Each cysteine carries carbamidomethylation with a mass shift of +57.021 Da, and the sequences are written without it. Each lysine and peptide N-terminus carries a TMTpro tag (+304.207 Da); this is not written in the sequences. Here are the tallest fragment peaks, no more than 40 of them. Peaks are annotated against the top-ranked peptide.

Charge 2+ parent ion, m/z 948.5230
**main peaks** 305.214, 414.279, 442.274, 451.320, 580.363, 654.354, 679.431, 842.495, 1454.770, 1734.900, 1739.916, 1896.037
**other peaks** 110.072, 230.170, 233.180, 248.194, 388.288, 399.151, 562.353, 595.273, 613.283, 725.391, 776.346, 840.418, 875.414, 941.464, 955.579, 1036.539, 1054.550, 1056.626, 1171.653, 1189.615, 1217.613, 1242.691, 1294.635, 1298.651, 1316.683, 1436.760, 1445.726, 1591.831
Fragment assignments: 110.072 = immonium H, 305.214 = cleaved tag, 399.151 = internal PDAD, 414.279 = a1, 442.274 = b1, 451.320 = y1, 562.353 = y2-H2O, 580.363 = y2, 613.283 = internal PDADTL, 654.354 = b3, 679.431 = y3, 725.391 = b4, 840.418 = b5, 842.495 = y4, 941.464 = b6, 955.579 = y5, 1036.539 = b7-H2O, 1054.550 = b7, 1056.626 = y6, 1171.653 = y7, 1189.615 = a8, 1217.613 = b8, 1242.691 = y8, 1316.683 = b9, 1436.760 = y10-H2O, 1445.726 = b10, 1454.770 = y10, 1896.037 = p
Peptide call: HPDADTLYVEK, very high
PTMs: only the fixed ones | Formula: C73[13C]14H136N16[15N]4O26 | Monoisotopic mass: 1895.0286 Da | Precursor error: +1.5 ppm | Explained intensity: 81% | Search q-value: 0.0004 | Organism: Python bivittatus | Neutral mass: 1895.031 Da | Residues the ladder does not order: P2-D3

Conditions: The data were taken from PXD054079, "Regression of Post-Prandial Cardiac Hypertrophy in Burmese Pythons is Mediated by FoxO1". The material is from Python bivittatus. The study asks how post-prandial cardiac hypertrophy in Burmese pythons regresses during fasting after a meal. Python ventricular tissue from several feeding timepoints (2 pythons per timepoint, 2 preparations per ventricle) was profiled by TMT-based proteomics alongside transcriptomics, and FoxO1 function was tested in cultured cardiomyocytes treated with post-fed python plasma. Sample details: material: heart ventricle tissue; mixed: pooled feeding timepoints (TMT multiplex). Peptides were generated by digestion with trypsin. Acquisition was done on Q Exactive HF-X. Charge deconvolution was applied to those fragments whose charge was readable.